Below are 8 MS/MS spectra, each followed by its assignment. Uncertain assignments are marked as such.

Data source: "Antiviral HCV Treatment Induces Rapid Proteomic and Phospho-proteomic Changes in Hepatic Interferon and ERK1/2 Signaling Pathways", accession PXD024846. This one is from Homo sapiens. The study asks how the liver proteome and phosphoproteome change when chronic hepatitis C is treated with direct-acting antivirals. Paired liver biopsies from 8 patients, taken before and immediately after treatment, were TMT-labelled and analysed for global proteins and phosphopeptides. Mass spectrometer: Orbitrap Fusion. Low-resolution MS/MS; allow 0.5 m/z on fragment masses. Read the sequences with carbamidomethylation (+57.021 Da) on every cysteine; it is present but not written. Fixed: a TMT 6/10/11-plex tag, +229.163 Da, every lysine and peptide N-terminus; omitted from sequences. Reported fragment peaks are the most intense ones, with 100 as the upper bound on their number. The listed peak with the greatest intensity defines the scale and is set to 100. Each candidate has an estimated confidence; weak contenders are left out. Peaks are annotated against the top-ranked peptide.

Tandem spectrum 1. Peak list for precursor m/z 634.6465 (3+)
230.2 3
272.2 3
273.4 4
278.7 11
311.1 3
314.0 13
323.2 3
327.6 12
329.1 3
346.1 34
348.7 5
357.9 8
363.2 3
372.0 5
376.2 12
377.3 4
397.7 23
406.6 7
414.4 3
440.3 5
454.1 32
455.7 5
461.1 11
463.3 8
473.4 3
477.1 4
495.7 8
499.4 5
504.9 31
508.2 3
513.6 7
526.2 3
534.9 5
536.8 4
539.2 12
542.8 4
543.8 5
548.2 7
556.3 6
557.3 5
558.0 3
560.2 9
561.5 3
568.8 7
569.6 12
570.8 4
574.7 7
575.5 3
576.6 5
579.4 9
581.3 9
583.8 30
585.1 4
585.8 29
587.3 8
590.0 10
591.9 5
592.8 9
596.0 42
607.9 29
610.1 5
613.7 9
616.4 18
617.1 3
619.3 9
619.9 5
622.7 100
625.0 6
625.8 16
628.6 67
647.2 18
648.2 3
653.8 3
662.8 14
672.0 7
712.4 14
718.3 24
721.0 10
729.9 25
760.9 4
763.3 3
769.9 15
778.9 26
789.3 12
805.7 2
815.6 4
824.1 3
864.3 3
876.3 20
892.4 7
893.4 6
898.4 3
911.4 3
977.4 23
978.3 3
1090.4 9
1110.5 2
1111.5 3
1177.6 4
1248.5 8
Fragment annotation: 346.1 (y3 +GNR), 461.1 (y4 +D), 560.2 (y5 +V), 647.2 (y6 +S), 718.3 (y7 +A), 789.3 (y8 +A), 876.3 (y9 +S), 977.4 (y10 +T), 1090.4 (y11 +L), 1177.6 (y12 +S), 1248.5 (y13 +A), 327.6 (b3^2+ +S(ph)RT), 592.8 (b9^2+), 778.9 (b13^2+), 329.1 (y3-17), 556.3 (b3-98), 278.7 (b3-98^2+), 314.0 (b4-98^2+), 414.4 (b6-98^2+), 504.9 (b7-18^2+), 508.2 (b8-98^2+), 543.8 (b9-98^2+), 583.8 (b9-18^2+), 579.4 (b10-98^2+), 619.3 (b10-18^2+), 622.7 (b11-98^2+), 662.8 (b11-18^2+), 712.4 (b12-18^2+), 729.9 (b13-98^2+), 769.9 (b13-18^2+), 648.2 (y6 M+1), 978.3 (y10 M+1)
First choice: S(ph)RTASLTSAASVDGNR (confidence 60%); or SRT(ph)ASLTSAASVDGNR (confidence 40%)
The doubt is over which residue is modified.
Source protein: Protein NDRG2 (NDRG2, Q9UN36)
Protein positions: 328-343
Species: Homo sapiens

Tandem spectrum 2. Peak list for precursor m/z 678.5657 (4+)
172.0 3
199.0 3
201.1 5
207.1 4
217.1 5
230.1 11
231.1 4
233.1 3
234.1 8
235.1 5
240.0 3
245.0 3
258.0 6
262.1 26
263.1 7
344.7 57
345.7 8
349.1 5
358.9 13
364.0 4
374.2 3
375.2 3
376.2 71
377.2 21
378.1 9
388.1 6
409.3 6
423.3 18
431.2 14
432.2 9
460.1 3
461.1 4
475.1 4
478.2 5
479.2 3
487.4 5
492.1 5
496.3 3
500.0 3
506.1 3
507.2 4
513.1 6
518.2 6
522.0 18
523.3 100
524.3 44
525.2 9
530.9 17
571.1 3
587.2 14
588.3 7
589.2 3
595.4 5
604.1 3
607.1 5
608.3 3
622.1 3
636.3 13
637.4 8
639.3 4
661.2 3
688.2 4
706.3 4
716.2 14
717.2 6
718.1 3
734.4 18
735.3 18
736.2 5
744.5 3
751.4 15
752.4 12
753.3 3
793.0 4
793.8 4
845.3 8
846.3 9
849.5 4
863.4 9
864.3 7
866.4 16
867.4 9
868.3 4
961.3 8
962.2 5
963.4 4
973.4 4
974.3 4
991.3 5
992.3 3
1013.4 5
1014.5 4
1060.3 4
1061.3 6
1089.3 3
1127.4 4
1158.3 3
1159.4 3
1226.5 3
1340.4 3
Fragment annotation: 376.2 (y1 +K), 523.3 (y2 +F), 262.1 (y2^2+), 636.3 (y3 +L), 751.4 (y4 +D), 866.4 (y5 +D), 1013.4 (y6 +F), 374.2 (b2 +GS), 431.2 (b3 +G), 518.2 (b4 +S), 961.3 (b7 +S(ph)FE), 1089.3 (b8 +Q), 587.2 (b5-98), 863.4 (b7-98), 991.3 (b8-98), 734.4 (y4-17 or b6-98), 377.2 (y1 M+1), 524.3 (y2 M+1), 588.3 (b5-98 M+1), 867.4 (y5 M+1), 962.2 (b7 M+1), 992.3 (b8-98 M+1)
First choice: GSGSS(ph)FEQSFNFNFDDLFK (confidence 85%); or GSGSSFEQS(ph)FNFNFDDLFK (confidence 10%); or GSGS(ph)SFEQSFNFNFDDLFK (confidence 5%)
The doubt is over which residue is modified.
Monoisotopic mass: 2710.2358 Da
Source protein: DnaJ homolog subfamily B member 9 (DNAJB9, Q9UBS3)
Protein positions: 102-120
Species: Homo sapiens

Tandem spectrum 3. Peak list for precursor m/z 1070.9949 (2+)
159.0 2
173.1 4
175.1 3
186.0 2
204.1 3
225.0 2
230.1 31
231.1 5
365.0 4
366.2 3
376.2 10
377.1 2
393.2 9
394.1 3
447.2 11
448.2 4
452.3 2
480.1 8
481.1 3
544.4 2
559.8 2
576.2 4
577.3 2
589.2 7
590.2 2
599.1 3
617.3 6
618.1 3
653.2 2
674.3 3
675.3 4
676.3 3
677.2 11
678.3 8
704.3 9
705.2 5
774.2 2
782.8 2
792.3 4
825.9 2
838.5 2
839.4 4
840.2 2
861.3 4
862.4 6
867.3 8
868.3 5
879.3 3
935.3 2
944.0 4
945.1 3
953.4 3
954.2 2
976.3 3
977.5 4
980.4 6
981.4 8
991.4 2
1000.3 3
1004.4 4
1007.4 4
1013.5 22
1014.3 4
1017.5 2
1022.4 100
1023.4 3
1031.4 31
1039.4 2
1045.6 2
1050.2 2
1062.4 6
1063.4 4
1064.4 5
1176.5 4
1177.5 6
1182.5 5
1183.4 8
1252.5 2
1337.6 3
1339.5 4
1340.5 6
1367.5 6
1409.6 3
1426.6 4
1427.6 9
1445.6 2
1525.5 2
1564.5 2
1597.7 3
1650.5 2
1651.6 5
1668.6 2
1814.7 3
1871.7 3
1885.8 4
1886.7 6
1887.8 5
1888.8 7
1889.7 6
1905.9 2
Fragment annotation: 376.2 (y1 +K), 447.2 (y2 +A), 576.2 (y3 +E), 677.2 (y4 +T), 792.3 (y5 +D), 393.2 (b1 +Y), 480.1 (b2 +S), 617.3 (b3 +H), 704.3 (b4 +S), 867.3 (b5 +Y), 980.4 (b6 +L), 1182.5 (b8 +SD), 861.3 (y6-98), 976.3 (y7-98), 1176.5 (y9-98), 1339.5 (y10-98), 1426.6 (y11-98), 452.3 (a2), 589.2 (a3), 839.4 (a5), 1022.4 (p-98^2+), 377.1 (y1 M+1), 394.1 (b1 M+1), 448.2 (y2 M+1), 481.1 (b2 M+1), 618.1 (b3 M+1), 705.2 (b4 M+1), 868.3 (b5 M+1)
First choice: YSHSYLSDS(ph)DTEAK (confidence 80%); or YSHSYLS(ph)DSDTEAK (confidence 20%)
The doubt is over which residue is modified.
Source protein: Unconventional myosin-XVIIIa (MYO18A, Q92614)
Protein positions: 2035-2048
Species: Homo sapiens

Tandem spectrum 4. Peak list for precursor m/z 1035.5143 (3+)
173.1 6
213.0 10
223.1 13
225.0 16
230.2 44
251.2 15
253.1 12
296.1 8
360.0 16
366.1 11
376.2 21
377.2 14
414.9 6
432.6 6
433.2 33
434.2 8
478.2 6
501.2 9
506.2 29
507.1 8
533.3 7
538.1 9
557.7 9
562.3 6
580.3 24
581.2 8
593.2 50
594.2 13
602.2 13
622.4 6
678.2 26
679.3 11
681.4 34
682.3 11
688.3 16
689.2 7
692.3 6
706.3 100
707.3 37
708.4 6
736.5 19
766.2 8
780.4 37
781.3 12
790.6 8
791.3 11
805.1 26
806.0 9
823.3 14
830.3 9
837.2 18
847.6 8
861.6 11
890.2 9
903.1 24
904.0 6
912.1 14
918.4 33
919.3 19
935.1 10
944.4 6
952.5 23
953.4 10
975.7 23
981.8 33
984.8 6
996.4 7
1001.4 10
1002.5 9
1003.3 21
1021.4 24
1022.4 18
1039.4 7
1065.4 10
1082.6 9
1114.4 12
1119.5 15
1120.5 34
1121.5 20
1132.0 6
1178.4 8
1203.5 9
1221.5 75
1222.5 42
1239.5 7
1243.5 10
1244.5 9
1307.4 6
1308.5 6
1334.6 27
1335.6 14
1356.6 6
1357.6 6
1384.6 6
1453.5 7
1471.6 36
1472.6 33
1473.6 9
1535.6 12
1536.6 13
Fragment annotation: 376.2 (y1 +K), 433.2 (y2 +G), 580.3 (y3 +F), 681.4 (y4 +T), 780.4 (y5 +V), 952.5 (y7 +GD), 1119.5 (y8 +S(ph)), 506.2 (b2 +FE), 593.2 (b3 +S), 706.3 (b4 +I), 918.4 (b6 +PD), 1065.4 (b7 +M(ox)), 1178.4 (b8 +L), 1535.6 (b11 +ELD), 944.4 (b14^2+ +HLT), 1021.4 (y8-98), 1120.5 (y9-98), 1221.5 (y10-98), 1334.6 (y11-98), 736.5 (y12-98^2+), 688.3 (b4-18), 935.1 (b14-18^2+), 1203.5 (b19-18^2+), 478.2 (a2), 434.2 (y2 M+1), 507.1 (b2 M+1), 581.2 (y3 M+1), 594.2 (b3 M+1), 682.3 (y4 M+1), 689.2 (b4-18 M+1), 707.3 (b4 M+1), 781.3 (y5 M+1), 919.3 (b6 M+1), 953.4 (y7 M+1), 1022.4 (y8-98 M+1), 1121.5 (y9-98 M+1), 1222.5 (y10-98 M+1), 1335.6 (y11-98 M+1), 1536.6 (b11 M+1)
First choice: FESIPDM(ox)LELDHLTVS(ph)GDVTFGK (confidence 90%); or FESIPDM(ox)LELDHLT(ph)VSGDVTFGK (confidence 10%)
The doubt is over which residue is modified.
Monoisotopic mass: 3103.5231 Da
Source protein: UTP--glucose-1-phosphate uridylyltransferase (UGP2, Q16851)
Protein positions: 446-468
Species: Homo sapiens

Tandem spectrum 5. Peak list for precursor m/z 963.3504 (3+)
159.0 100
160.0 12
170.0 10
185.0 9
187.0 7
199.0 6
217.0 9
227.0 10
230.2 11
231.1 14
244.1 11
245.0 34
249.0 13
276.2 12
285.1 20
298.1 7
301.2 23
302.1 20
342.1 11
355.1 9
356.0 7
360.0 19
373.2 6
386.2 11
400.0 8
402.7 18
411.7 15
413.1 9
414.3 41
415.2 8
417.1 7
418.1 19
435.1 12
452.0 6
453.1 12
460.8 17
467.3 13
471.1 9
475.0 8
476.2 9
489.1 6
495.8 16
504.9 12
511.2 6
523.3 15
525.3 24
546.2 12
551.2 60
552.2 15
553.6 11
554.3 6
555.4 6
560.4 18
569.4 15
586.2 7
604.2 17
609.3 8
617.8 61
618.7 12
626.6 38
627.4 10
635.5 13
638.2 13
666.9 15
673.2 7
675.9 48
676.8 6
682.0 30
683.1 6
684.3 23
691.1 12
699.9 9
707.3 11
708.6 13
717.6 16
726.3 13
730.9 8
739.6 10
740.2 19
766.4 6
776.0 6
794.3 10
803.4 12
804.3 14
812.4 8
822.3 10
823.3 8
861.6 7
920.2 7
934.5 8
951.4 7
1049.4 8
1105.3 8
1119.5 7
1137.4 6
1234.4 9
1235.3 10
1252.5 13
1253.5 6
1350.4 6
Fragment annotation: 249.0 (y2 +DD), 435.1 (y3 +W), 794.3 (y6 +DDE), 301.2 (b1 +A), 414.3 (b2 +I), 551.2 (b3 +H), 276.2 (b3^2+), 638.2 (b4 +S), 920.2 (b6 +S(ph)D), 460.8 (b6^2+), 1049.4 (b7 +E), 525.3 (b7^2+), 1235.3 (b9 +GE), 1350.4 (b10 +D), 675.9 (b10^2+), 740.2 (b11^2+ +Q), 804.3 (b13^2+ +AG), 861.6 (b14^2+ +D), 1105.3 (b18^2+), 231.1 (y2-18), 417.1 (y3-18), 546.2 (y4-18), 707.3 (b5-98), 822.3 (b6-98), 411.7 (b6-98^2+), 951.4 (b7-98), 476.2 (b7-98^2+), 504.9 (b8-98^2+), 1137.4 (b9-98), 569.4 (b9-98^2+), 1252.5 (b10-98), 626.6 (b10-98^2+), 691.1 (b11-98^2+), 730.9 (b11-18^2+), 726.3 (b12-98^2+), 766.4 (b12-18^2+), 812.4 (b14-98^2+), 934.5 (b16-98^2+), 386.2 (a2), 523.3 (a3), 159.0 (immonium W), 415.2 (b2 M+1), 552.2 (b3 M+1), 1253.5 (b10-98 M+1)
First choice: AIHSS(ph)DEGEDQAGDEDEDDEWDD (confidence 80%); or AIHS(ph)SDEGEDQAGDEDEDDEWDD (confidence 20%)
The doubt is over which residue is modified.
Source protein: Actin nucleation-promoting factor WAS (WAS, P42768)
Protein positions: 480-502
Species: Homo sapiens

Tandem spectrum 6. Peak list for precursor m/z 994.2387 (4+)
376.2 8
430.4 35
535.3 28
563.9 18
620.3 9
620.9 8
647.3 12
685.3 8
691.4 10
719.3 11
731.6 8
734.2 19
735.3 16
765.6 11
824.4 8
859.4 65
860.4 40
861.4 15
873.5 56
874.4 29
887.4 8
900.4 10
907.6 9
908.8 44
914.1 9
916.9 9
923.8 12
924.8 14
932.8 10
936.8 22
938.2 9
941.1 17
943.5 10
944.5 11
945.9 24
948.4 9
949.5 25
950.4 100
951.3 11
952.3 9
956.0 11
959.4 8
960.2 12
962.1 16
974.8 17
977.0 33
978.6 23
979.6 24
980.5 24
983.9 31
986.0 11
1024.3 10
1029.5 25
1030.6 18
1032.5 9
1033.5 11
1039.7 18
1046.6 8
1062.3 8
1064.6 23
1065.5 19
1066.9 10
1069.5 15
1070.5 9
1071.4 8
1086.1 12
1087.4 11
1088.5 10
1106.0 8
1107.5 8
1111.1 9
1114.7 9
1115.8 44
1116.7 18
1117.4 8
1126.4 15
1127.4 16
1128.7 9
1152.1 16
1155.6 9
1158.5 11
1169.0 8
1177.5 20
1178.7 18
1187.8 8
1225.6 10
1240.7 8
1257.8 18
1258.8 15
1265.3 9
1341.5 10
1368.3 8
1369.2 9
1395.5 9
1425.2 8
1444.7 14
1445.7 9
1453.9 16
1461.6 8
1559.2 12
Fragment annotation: -
First choice: no confident match

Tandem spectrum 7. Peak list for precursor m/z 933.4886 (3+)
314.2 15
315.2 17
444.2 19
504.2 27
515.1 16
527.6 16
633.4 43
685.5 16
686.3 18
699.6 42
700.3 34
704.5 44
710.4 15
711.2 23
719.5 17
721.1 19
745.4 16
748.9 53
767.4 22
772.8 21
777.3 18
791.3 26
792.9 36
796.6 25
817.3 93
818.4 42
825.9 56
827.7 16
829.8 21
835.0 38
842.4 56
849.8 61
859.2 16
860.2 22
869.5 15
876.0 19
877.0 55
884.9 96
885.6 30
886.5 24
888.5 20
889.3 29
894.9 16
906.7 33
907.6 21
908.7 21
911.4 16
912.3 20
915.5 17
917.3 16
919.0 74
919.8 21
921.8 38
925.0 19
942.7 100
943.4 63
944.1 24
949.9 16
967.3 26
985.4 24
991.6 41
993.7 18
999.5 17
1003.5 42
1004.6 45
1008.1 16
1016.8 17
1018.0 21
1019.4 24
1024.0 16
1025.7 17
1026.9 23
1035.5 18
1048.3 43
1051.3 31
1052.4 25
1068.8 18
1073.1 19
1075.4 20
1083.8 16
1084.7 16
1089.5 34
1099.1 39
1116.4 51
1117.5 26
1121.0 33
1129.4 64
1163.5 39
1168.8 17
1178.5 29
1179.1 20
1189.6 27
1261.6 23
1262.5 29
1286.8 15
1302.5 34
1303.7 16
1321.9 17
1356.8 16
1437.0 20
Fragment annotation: 504.2 (y2 +QK), 633.4 (y3 +E), 704.5 (y4 +A), 817.3 (y5 +L), 1003.5 (y7 +AD), 1116.4 (y8 +L), 1302.5 (y9 +W), 825.9 (y12^2+ +PLH), 1016.8 (y15^2+ +SQS(ph)), 1129.4 (y17^2+ +PE), 1178.5 (y18^2+ +P), 444.2 (b2 +LT), 767.4 (b5 +PPE), 748.9 (b11^2+), 991.6 (b15^2+), 1048.3 (b16^2+ +L), 1083.8 (b17^2+ +A), 686.3 (y4-18), 985.4 (y7-18), 1261.6 (b10-98), 792.9 (b12-98^2+), 849.8 (b13-98^2+), 884.9 (b14-98^2+), 925.0 (b14-18^2+), 942.7 (b15-98^2+), 1099.1 (b18-98^2+), 315.2 (a1), 818.4 (y5 M+1), 1117.5 (y8 M+1), 1303.7 (y9 M+1)
First choice: LTPPESQS(ph)PLHWLADLAEQK (confidence 85%); or LTPPES(ph)QSPLHWLADLAEQK (confidence 10%)
The doubt is over which residue is modified.
Monoisotopic mass: 2797.4457 Da
Source protein: Probable JmjC domain-containing histone demethylation protein 2C (JMJD1C, Q15652)
Protein positions: 2000-2019
Species: Homo sapiens

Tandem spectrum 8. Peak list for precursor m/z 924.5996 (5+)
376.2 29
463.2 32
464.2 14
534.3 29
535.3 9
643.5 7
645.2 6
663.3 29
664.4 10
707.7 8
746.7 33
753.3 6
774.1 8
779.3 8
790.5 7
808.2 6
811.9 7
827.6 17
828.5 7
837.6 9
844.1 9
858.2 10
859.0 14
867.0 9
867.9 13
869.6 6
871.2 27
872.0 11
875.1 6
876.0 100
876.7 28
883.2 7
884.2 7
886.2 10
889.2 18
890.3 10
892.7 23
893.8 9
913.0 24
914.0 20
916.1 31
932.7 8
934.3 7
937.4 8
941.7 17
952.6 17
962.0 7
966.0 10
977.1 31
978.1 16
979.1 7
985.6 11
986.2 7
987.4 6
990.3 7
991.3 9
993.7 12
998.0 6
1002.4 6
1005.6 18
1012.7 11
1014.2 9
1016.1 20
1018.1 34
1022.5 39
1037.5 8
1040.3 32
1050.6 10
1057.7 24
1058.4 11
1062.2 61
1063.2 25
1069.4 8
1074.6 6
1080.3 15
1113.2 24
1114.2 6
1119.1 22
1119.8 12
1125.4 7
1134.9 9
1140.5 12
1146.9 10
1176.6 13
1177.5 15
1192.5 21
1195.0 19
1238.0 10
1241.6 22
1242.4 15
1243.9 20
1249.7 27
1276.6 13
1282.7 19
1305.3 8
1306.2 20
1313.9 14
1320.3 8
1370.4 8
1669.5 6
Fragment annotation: 376.2 (y1 +K), 463.2 (y2 +S), 534.3 (y3 +A), 663.3 (y4 +E), 811.9 (b13^2+), 913.0 (b15^2+ +SD), 977.1 (b17^2+ +GA), 1062.2 (b19^2+ +GN), 1119.1 (b20^2+ +L), 1176.6 (b21^2+ +D), 645.2 (y4-18), 1002.4 (y7-18), 1669.5 (b30-98^2+), 1005.6 (b18^2+ or y15^2+), 535.3 (y3 M+1), 664.4 (y4 M+1)
First choice: SPVNEDNQDGVTHSDGAGNLDEEQDS(ph)EGETYEDIEASK (confidence 65%); or SPVNEDNQDGVTHSDGAGNLDEEQDSEGET(ph)YEDIEASK (confidence 25%)
The doubt is over which residue is modified.
Source protein: FYN-binding protein 1 (FYB1, O15117)
Protein positions: 432-469
Species: Homo sapiens